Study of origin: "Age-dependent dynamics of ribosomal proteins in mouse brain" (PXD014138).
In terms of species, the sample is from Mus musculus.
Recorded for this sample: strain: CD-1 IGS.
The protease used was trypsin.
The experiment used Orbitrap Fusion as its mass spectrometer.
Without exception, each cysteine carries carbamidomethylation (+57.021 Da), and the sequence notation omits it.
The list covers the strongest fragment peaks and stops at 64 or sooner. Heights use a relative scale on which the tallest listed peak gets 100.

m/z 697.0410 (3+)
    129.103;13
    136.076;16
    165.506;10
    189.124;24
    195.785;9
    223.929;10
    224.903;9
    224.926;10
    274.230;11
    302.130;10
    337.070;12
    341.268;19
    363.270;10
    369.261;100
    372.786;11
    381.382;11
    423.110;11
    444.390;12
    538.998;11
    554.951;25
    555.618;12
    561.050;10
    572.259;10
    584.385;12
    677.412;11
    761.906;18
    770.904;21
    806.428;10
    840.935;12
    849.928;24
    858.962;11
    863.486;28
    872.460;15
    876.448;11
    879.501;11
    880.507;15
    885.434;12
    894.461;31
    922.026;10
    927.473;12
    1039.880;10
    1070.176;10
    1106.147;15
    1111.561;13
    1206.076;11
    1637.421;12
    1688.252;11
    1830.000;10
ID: RVLPPNWKYESSTASALVA
Match probability: 90%
Chemical formula: C95H149N25O28; Bonds covered: 6 of 18; Source protein: Small ribosomal subunit protein uS15 (Rps13, P62301); Protein positions: 133-151; Precursor neutral mass: 2088.101 Da; Residues the ladder does not order: R1-L3, P4-N6, K8-E10, S11-A16, V18-A19
Peaks accounted for:
189.12: y2
806.43: y9
369.26: b3
677.41: b6
863.49: b7
894.46: b16²⁺
770.90: b13-H2O²⁺
341.27: a3
136.08: immonium Y